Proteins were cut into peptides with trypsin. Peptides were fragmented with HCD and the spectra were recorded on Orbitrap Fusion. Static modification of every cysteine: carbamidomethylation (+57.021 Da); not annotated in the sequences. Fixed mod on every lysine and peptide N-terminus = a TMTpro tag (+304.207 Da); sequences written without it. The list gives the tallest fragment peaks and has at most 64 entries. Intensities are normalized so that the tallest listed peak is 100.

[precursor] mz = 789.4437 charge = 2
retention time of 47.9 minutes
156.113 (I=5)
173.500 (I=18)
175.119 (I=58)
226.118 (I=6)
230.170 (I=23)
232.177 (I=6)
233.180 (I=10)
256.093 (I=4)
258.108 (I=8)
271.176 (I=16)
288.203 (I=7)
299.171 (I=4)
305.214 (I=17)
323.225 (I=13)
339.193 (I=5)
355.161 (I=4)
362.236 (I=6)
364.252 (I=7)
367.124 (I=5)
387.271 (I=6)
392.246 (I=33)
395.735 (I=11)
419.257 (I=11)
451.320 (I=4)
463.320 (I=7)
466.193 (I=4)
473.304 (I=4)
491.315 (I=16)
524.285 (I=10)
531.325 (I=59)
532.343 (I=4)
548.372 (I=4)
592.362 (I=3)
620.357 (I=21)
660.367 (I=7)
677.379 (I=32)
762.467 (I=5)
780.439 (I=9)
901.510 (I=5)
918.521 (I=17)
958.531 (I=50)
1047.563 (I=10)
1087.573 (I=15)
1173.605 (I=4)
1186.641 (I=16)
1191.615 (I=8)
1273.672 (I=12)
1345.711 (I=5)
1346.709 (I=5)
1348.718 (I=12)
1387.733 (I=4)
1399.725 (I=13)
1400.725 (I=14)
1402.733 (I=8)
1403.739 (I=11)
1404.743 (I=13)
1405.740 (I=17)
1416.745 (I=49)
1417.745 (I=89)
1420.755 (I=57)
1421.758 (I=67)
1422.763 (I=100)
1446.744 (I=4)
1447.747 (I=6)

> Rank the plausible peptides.
SVEGLQEGSVLR (99%)

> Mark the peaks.
175.119 [y1]; 271.176 [y2-NH3]; 288.203 [y2]; 299.171 [internal-GLQ]; 305.214 [tag ion]; 364.252 [a1]; 387.271 [y3]; 392.246 [b1]; 463.320 [a2]; 473.304 [b2-H2O]; 491.315 [b2]; 531.325 [y5]; 592.362 [a3]; 620.357 [b3]; 660.367 [y6]; 677.379 [b4]; 780.439 [p-H2O^2+]; 901.510 [y8]; 918.521 [b6]; 958.531 [y9]; 1047.563 [b7]; 1087.573 [y10]; 1173.605 [b9-H2O]; 1186.641 [y11]; 1191.615 [b9]

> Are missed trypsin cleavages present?
It has none.

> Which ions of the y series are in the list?
y1, y2, y3, y5, y6, y8, y9, y10 and y11.

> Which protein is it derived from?
Clustered mitochondria protein homolog (Cluh, A0A0U1RRV5), residues 144 to 155 (shared; other genes: 1).